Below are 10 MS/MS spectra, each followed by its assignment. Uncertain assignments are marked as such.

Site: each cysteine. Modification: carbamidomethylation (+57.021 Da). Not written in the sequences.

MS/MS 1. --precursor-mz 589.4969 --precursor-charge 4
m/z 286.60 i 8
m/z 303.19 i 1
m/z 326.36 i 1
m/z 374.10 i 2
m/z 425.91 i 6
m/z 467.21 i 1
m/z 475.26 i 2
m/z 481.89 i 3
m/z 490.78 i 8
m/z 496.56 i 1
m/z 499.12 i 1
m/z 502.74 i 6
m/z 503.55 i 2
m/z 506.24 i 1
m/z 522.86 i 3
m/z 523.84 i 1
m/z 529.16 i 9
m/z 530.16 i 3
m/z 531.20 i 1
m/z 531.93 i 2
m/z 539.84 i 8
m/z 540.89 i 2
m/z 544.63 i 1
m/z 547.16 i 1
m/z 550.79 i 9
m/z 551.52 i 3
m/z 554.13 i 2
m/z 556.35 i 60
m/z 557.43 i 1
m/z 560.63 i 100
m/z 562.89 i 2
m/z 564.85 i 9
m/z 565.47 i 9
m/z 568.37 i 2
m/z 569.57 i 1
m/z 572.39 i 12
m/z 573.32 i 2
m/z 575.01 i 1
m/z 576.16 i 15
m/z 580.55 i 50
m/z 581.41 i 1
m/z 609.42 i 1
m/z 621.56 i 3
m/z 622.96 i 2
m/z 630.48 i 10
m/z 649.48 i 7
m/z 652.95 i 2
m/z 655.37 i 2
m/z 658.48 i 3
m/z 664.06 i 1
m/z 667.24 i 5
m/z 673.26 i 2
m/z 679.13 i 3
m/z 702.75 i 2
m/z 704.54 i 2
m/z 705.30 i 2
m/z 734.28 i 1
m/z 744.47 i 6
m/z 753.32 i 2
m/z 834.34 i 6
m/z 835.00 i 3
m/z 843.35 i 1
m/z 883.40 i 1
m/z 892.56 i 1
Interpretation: HSHHHSS[Phospho]STPSAAT[Phospho]PTPTAGAR
ID confidence: 0.10
Also possible: HSHHHS[Phospho]SSTPSAAT[Phospho]PTPTAGAR, probability 0.10; HSHHHSS[Phospho]STPSAATPT[Phospho]PTAGAR, probability 0.10; HSHHHS[Phospho]SSTPSAATPT[Phospho]PTAGAR, probability 0.10
Marked peaks under the best match: [(286.60, "y6++"), (374.10, "y4+"), (475.26, "y5+"), (490.78, "b9-H3PO4++"), (529.16, "b15-H3PO4+++ or b14+++"), (565.47, "prec-H3PO4++++"), (572.39, "y6+"), (573.32, "y6+ isotope"), (630.48, "y13-H2O++"), (667.24, "b12++"), (673.26, "y7+"), (744.47, "b14-H3PO4++"), (753.32, "y8-NH3+")]

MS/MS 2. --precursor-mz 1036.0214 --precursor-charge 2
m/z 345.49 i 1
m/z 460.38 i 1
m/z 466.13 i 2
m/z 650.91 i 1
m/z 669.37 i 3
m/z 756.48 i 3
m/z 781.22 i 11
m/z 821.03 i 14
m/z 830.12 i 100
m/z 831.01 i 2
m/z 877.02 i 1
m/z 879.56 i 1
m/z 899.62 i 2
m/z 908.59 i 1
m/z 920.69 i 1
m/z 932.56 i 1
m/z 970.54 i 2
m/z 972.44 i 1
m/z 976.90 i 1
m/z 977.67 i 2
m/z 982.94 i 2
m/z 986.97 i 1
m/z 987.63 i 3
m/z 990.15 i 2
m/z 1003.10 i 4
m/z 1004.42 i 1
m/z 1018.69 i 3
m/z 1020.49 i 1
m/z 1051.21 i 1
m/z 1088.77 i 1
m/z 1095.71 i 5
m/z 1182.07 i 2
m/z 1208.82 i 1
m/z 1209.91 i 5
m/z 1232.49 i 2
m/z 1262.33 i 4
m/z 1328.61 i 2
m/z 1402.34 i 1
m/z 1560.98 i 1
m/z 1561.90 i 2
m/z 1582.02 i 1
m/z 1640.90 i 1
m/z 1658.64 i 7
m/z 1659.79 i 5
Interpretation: VTLVPPSDS[Phospho]PELSPINTPK
ID confidence: 0.85
Also possible: VTLVPPS[Phospho]DSPELSPINTPK, probability 0.10
Modifications: phosphorylation on S9; Chemical formula: C89H148N21O33P; Monoisotopic mass: 2070.0286 Da; Share of listed intensity explained: 62%; Residues whose order the peaks leave open: V1-V4, P5-S9, P10-L12, P14-K19
Marked peaks under the best match: [(669.37, "y6+"), (756.48, "y7+"), (821.03, "y15-H2O++"), (830.12, "y15++"), (1095.71, "y10+"), (1658.64, "y15+")]

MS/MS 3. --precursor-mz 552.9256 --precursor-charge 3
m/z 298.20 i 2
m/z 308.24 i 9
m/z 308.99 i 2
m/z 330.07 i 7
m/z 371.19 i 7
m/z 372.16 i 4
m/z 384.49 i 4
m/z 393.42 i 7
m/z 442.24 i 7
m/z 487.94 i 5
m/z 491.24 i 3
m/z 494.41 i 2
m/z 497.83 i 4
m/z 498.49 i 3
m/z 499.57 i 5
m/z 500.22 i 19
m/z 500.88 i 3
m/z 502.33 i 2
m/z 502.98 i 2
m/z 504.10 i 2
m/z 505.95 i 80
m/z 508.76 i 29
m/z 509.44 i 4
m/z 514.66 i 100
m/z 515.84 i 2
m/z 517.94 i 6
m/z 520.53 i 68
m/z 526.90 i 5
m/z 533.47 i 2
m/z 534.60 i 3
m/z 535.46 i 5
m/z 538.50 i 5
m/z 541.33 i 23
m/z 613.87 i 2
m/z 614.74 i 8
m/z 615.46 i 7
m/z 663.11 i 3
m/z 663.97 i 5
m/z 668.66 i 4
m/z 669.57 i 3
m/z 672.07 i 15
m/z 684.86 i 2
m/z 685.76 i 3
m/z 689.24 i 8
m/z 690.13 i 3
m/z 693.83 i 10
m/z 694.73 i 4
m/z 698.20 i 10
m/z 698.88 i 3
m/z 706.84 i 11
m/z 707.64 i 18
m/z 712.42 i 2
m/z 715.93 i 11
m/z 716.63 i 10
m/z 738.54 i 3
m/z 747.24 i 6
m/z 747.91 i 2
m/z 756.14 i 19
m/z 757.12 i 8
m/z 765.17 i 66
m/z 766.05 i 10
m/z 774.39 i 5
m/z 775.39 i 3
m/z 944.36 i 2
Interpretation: KWNSEETS[Phospho]PKATAK
ID confidence: 0.85
Also possible: KWNSEET[Phospho]SPKATAK, probability 0.15
Modifications: phosphorylation on S8; Chemical formula: C68H110N19O27P; Monoisotopic mass: 1655.7556 Da; Share of listed intensity explained: 33%; Residues whose order the peaks leave open: S4-E6, T7-S8, P9-K14
Marked peaks under the best match: [(298.20, "b2-NH3+"), (308.24, "y6++"), (500.22, "y5-H2O+"), (520.53, "prec-H3PO4+++"), (614.74, "y11++"), (615.46, "y6+"), (672.07, "y12++"), (706.84, "b13-H3PO4++"), (715.93, "y13-H3PO4++"), (765.17, "y13++"), (774.39, "b6+"), (775.39, "b6+ isotope"), (944.36, "b8-H3PO4+")]

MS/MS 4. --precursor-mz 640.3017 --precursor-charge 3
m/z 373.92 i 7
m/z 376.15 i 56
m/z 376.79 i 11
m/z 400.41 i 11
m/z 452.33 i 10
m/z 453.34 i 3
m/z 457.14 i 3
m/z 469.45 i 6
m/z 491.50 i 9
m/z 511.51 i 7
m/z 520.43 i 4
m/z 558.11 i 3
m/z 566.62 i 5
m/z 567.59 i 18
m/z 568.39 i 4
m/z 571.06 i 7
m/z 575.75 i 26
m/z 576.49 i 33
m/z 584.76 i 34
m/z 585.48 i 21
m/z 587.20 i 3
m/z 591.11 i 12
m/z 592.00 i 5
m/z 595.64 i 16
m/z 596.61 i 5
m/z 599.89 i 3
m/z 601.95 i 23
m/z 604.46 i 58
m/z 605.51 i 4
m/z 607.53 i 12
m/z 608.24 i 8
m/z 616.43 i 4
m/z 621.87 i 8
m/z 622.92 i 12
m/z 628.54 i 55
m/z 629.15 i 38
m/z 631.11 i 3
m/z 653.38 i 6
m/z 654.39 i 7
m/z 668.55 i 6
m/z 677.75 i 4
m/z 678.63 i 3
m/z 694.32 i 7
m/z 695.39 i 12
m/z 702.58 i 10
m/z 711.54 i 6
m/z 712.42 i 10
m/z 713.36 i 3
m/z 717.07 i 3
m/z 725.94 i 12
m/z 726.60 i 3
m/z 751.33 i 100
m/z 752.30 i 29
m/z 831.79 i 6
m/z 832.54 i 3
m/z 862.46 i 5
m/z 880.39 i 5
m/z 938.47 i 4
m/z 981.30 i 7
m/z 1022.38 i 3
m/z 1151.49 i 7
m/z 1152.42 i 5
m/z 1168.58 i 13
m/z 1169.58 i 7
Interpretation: QKLVNEPETEPSS[Phospho]PQR
ID confidence: 0.90
Also possible: QKLVNEPETEPS[Phospho]SPQR, probability 0.10
Modifications: phosphorylation on S13; Chemical formula: C77H128N23O32P; Monoisotopic mass: 1917.8833 Da; Share of listed intensity explained: 51%; Residues whose order the peaks leave open: Q1-V4, N5-E6, P7-E8, S12-S13, P14-R16
Marked peaks under the best match: [(376.15, "y6++"), (400.41, "y3+"), (452.33, "b4-NH3+"), (453.34, "b4-NH3+ isotope"), (491.50, "y8++"), (520.43, "b9++"), (575.75, "b10-H2O++"), (584.76, "b10++"), (604.46, "y10++"), (653.38, "y6-H3PO4+"), (654.39, "y5+"), (695.39, "b6-NH3+"), (711.54, "b13-H3PO4++"), (712.42, "b6+"), (713.36, "b6+ isotope"), (725.94, "y12++"), (751.33, "y6+"), (752.30, "y6+ isotope"), (862.46, "y7-H2O+"), (880.39, "y7+"), (938.47, "b8+"), (1168.58, "b10+"), (1169.58, "b10+ isotope")]

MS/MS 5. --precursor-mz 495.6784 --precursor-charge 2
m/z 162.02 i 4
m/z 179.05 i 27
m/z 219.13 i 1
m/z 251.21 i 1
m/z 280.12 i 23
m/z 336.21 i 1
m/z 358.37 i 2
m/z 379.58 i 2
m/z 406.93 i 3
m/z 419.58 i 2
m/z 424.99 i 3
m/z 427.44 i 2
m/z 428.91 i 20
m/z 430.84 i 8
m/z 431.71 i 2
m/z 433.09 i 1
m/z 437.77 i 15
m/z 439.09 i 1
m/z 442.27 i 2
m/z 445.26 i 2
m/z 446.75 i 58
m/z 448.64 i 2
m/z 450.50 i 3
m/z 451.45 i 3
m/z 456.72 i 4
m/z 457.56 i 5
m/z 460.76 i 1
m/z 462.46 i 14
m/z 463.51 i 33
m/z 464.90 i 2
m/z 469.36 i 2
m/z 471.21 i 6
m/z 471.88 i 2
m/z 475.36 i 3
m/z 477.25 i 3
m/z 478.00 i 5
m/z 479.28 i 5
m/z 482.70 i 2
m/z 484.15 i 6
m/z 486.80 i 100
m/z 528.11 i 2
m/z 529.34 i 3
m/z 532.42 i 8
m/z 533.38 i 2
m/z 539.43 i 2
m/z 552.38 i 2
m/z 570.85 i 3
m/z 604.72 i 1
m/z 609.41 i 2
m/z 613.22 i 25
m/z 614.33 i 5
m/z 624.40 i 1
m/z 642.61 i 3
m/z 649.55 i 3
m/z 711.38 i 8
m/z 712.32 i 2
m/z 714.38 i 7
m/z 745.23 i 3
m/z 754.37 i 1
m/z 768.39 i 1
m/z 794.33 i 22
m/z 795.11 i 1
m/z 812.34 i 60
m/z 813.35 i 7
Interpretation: RSNS[Phospho]WTC
ID confidence: 0.90
Also possible: RS[Phospho]NSWTC, probability 0.10
Modifications: phosphorylation on S4; Chemical formula: C36H56N13O16PS; Monoisotopic mass: 989.3426 Da; Share of listed intensity explained: 62%; Residues whose order the peaks leave open: R1-W5
Marked peaks under the best match: [(179.05, "y1+"), (280.12, "y2+"), (446.75, "prec-H3PO4++"), (486.80, "prec-H2O++"), (613.22, "b5-H3PO4+"), (614.33, "b5-H3PO4+ isotope"), (711.38, "b5+"), (712.32, "b5+ isotope"), (714.38, "b6-H3PO4+"), (794.33, "b6-H2O+"), (812.34, "b6+"), (813.35, "b6+ isotope")]

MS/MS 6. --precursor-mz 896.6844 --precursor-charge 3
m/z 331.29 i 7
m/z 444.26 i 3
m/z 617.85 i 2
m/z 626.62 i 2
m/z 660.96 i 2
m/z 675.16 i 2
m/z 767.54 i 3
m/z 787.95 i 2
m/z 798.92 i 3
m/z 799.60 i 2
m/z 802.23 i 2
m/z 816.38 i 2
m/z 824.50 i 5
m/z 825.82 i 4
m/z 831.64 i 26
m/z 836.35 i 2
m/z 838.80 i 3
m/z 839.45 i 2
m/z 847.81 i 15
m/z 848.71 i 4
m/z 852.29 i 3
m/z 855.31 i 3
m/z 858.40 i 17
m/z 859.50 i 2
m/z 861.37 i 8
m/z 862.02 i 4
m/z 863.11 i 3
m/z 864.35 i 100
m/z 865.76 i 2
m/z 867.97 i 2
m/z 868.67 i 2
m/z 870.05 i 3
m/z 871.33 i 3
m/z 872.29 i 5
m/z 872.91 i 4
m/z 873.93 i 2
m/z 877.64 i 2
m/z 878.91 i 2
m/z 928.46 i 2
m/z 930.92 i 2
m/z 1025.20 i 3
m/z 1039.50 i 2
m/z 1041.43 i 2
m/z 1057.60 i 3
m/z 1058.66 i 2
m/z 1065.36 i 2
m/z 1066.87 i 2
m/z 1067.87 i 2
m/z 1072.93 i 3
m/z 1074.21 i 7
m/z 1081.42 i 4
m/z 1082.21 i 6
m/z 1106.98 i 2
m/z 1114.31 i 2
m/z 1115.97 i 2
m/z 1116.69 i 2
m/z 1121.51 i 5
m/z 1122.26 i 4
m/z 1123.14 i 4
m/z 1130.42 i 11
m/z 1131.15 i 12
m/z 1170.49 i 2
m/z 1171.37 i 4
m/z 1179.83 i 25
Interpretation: GGDVESGKS[Phospho]EHADS[Phospho]DSDTFYIPSK
ID confidence: 0.50
Also possible: GGDVES[Phospho]GKSEHADS[Phospho]DSDTFYIPSK, probability 0.30; GGDVESGKS[Phospho]EHADSDS[Phospho]DTFYIPSK, probability 0.05
Marked peaks under the best match: [(331.29, "y3+"), (444.26, "y4+"), (675.16, "b13++"), (767.54, "b15-H3PO4++"), (816.38, "b15++"), (831.64, "y14++"), (847.81, "y15-H3PO4++"), (855.31, "y7+"), (864.35, "prec-H3PO4+++"), (1039.50, "y9-H2O+"), (1057.60, "y9+"), (1074.21, "b20-H3PO4++"), (1123.14, "b20++"), (1130.42, "b21-H3PO4++"), (1179.83, "b21++")]

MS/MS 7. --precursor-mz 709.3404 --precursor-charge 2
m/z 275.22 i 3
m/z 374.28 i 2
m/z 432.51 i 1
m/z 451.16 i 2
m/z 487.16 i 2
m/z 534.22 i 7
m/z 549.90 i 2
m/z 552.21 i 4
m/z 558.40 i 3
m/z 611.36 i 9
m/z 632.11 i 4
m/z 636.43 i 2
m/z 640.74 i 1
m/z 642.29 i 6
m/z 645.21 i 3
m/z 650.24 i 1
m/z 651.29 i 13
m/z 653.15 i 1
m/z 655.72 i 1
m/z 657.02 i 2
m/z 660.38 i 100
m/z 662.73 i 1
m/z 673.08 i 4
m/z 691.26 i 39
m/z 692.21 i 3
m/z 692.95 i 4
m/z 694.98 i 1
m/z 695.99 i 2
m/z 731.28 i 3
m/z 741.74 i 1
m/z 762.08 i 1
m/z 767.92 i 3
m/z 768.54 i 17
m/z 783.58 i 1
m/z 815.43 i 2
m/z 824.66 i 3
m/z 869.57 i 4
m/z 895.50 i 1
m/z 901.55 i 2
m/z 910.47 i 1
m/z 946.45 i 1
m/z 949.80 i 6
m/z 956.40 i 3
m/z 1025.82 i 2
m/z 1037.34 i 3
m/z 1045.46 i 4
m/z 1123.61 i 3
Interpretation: T[Phospho]LS[Phospho]STPLALVGAK
ID confidence: 0.80
Also possible: T[Phospho]LSS[Phospho]TPLALVGAK, probability 0.15
Marked peaks under the best match: [(275.22, "y3+"), (374.28, "y4+"), (451.16, "b4-H3PO4+"), (552.21, "b5-H3PO4+"), (558.40, "y6+"), (632.11, "b5-H2O+"), (660.38, "prec-H3PO4++"), (768.54, "y8+"), (869.57, "y9+"), (946.45, "b9-H3PO4+"), (1045.46, "b10-H3PO4+"), (1123.61, "y11+")]

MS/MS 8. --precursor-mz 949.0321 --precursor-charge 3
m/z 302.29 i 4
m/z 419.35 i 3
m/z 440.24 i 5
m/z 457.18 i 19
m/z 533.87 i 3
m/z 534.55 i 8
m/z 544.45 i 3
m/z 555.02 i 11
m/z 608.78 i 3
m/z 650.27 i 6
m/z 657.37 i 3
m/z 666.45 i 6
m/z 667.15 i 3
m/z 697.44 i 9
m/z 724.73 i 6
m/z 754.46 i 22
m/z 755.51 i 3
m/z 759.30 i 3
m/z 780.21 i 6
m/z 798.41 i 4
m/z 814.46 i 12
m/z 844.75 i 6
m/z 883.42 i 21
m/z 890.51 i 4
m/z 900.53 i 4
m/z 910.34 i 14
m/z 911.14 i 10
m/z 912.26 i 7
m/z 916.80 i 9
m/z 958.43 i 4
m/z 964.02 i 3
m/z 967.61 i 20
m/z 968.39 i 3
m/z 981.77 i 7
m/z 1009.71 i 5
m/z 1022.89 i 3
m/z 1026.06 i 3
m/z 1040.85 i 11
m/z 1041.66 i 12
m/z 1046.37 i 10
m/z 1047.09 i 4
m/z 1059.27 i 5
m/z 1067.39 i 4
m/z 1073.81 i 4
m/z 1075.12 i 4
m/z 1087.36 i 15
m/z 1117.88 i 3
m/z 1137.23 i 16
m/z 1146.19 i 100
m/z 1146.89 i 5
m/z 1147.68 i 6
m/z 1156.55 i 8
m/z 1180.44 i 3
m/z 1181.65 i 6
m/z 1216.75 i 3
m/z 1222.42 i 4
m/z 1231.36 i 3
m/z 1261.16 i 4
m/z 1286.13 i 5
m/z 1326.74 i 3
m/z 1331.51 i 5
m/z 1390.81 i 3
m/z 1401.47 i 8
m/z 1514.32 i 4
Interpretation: SDS[Phospho]NAPLFNMEDIDEGFEGYDDER
ID confidence: 0.80
Also possible: S[Phospho]DSNAPLFNMEDIDEGFEGYDDER, probability 0.20
Marked peaks under the best match: [(419.35, "y3+"), (457.18, "b5-H3PO4+"), (555.02, "b5+"), (608.78, "y10++"), (666.45, "y11++"), (697.44, "y5+"), (754.46, "y6+"), (755.51, "y6+ isotope"), (814.46, "b8-H3PO4+"), (883.42, "y7+"), (910.34, "y15++"), (916.80, "prec-H3PO4+++"), (967.61, "y16++"), (1026.06, "b19-H3PO4++"), (1040.85, "y17++"), (1046.37, "b18++"), (1075.12, "b19++"), (1087.36, "y9+"), (1137.23, "y19-H2O++"), (1146.19, "y19++"), (1156.55, "b20++"), (1181.65, "y20++"), (1222.42, "b22-H3PO4++"), (1331.51, "y11+"), (1401.47, "b12+")]

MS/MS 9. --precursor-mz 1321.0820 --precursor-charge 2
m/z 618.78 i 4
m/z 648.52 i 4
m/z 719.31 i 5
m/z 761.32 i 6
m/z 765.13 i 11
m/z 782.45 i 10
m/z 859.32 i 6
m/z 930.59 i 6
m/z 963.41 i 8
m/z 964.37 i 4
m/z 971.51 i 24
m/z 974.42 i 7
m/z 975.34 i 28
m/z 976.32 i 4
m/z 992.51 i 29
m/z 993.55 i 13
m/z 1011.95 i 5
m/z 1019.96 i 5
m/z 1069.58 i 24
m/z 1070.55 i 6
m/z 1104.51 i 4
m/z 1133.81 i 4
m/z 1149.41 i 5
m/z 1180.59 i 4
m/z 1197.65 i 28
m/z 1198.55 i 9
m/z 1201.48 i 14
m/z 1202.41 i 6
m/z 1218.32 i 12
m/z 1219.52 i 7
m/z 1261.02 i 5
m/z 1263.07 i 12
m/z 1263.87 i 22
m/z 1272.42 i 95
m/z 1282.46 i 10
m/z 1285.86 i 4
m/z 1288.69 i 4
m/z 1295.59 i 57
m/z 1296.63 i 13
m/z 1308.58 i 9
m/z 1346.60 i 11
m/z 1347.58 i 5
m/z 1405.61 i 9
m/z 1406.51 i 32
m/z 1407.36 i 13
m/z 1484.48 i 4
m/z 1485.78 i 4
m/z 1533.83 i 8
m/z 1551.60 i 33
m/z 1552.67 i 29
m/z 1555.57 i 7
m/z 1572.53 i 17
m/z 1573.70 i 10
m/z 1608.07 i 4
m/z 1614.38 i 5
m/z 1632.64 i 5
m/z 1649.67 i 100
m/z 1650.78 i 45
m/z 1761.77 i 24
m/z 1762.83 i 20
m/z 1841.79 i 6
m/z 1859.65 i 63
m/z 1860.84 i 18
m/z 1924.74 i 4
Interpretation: FVEENYPLPEQPEPLSEDDS[Phospho]VK
ID confidence: 0.70
Also possible: FVEENYPLPEQPEPLS[Phospho]EDDSVK, probability 0.30
Marked peaks under the best match: [(648.52, "y11++"), (761.32, "y7-H3PO4+"), (782.45, "b6+"), (859.32, "y7+"), (930.59, "y16++"), (971.51, "y9-H3PO4+"), (974.42, "b8-H2O+"), (975.34, "b8-NH3+"), (976.32, "b8-NH3+ isotope"), (992.51, "b8+"), (993.55, "b8+ isotope"), (1011.95, "y17++"), (1019.96, "y18-H3PO4++"), (1069.58, "y9+"), (1070.55, "y9+ isotope"), (1133.81, "y19++"), (1180.59, "y10-H2O+"), (1197.65, "y11-H3PO4+"), (1198.55, "y10+"), (1201.48, "b10-NH3+"), (1202.41, "b10-NH3+ isotope"), (1272.42, "prec-H3PO4++"), (1295.59, "y11+"), (1296.63, "y11+ isotope"), (1346.60, "b11+"), (1347.58, "b11+ isotope"), (1405.61, "y12-H2O+"), (1551.60, "y14-H3PO4+"), (1552.67, "y13+"), (1555.57, "b13-NH3+"), (1632.64, "y14-NH3+"), (1649.67, "y14+"), (1650.78, "y14+ isotope"), (1761.77, "y16-H3PO4+"), (1762.83, "y15+"), (1841.79, "y16-H2O+"), (1859.65, "y16+"), (1860.84, "y16+ isotope")]

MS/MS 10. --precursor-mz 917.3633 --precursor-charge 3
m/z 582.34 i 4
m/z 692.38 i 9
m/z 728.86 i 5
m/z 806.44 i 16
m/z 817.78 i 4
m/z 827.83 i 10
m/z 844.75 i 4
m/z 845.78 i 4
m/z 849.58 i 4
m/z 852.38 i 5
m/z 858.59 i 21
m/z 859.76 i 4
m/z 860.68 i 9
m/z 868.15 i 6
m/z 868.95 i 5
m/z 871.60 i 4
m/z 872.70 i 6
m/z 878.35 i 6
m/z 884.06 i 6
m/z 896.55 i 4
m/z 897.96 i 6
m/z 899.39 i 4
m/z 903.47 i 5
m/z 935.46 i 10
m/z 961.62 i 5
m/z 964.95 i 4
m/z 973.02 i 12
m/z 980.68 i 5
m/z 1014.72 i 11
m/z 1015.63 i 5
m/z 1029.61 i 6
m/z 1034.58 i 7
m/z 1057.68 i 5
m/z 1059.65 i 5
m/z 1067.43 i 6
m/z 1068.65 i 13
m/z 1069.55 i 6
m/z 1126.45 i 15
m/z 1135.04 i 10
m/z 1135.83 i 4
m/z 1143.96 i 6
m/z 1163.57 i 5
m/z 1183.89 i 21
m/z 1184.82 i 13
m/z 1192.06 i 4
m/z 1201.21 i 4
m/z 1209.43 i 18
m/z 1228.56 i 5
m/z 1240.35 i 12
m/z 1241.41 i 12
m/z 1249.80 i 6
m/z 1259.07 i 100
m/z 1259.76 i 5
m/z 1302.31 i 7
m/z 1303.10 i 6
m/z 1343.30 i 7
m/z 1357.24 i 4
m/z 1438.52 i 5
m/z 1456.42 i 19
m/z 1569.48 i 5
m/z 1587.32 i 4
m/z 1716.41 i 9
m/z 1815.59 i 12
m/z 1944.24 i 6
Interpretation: ETENVES[Phospho]EDDDIMEVENPMMVSK
ID confidence: 0.55
Also possible: ET[Phospho]ENVESEDDDIMEVENPMMVSK, probability 0.30
Marked peaks under the best match: [(582.34, "y10++"), (692.38, "y6+"), (728.86, "b12++"), (806.44, "y7+"), (858.59, "b14++"), (899.39, "b15-H2O++"), (935.46, "y8+"), (973.02, "b16++"), (1034.58, "y9+"), (1135.04, "b19-H2O++"), (1143.96, "b19++"), (1163.57, "y10+"), (1209.43, "b20++"), (1228.56, "b10+"), (1259.07, "b21++"), (1343.30, "b11+"), (1438.52, "b12-H2O+"), (1456.42, "b12+"), (1569.48, "b13-H2O+"), (1716.41, "b14+"), (1815.59, "b15+")]

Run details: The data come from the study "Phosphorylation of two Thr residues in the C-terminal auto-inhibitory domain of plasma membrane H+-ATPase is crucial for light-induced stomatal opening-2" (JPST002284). Sample source (organism): Arabidopsis thaliana. The protein sample was treated with trypsin for digestion. Which instrument? LTQ Orbitrap. Fragment m/z values are accurate only to about 0.5.